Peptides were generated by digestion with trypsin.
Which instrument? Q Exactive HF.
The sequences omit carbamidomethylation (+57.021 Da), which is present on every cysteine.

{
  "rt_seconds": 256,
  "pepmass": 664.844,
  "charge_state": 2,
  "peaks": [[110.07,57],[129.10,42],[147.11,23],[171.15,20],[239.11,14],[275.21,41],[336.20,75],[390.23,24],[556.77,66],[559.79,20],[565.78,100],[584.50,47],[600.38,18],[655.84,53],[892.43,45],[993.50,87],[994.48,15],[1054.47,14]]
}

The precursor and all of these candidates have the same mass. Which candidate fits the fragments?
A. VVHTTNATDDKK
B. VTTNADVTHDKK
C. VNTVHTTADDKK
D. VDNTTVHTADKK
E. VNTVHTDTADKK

A (VVHTTNATDDKK). How many b and y ions match? 8 for A, 4 for B, 4 for C, 4 for D and 4 for E.

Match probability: 0.99
Explained peaks: 147.11 [y1]; 275.21 [y2]; 390.23 [y3]; 892.43 [y8]; 993.50 [y9]; 565.78 [y10++]; 336.20 [b3]; 1054.47 [b10]; 129.10 [y1-H2O]; 556.77 [y10-H2O++]; 171.15 [a2]; 655.84 [precursor-H2O++]; 239.11 [int HT]; 110.07 [imm(H)]